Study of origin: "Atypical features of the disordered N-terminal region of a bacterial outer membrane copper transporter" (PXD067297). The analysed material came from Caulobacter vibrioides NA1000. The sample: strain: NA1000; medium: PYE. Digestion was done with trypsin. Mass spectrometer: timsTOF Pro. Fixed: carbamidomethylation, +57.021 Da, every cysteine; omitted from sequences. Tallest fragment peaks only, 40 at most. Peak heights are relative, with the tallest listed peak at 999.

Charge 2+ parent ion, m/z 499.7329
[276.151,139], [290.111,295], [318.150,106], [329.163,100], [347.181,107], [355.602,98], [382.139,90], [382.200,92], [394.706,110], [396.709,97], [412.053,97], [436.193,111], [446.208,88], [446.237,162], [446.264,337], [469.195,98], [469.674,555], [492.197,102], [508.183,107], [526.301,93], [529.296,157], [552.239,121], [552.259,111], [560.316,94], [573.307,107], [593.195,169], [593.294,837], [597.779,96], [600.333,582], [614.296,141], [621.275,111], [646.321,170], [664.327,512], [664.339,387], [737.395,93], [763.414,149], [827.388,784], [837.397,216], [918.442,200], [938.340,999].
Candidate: GNYAM[+15.9949]GLKE
Chance of being right: 0.99
PTMs: oxidation on M5
Calculated mass: 997.4539 Da
Error: -2.6 ppm
Matched intensity: 40%
Backbone bonds with an ion: 5 of 8
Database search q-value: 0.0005
Species: Caulobacter vibrioides
Observed mass: 997.451 Da
Specificity: one end was not made by the enzyme
Order not shown by the fragments: G1-N2, G6-L7, K8-E9
Assignments:
ion	m/z
y5	593.294
y7	827.388
y6-CH4SO	600.333
y6	664.339
y4	446.264
y6-H2O	646.321
b6-NH3	593.195
y5-CH4SO	529.296
y2	276.151
internal YAM[+15.9949]	382.139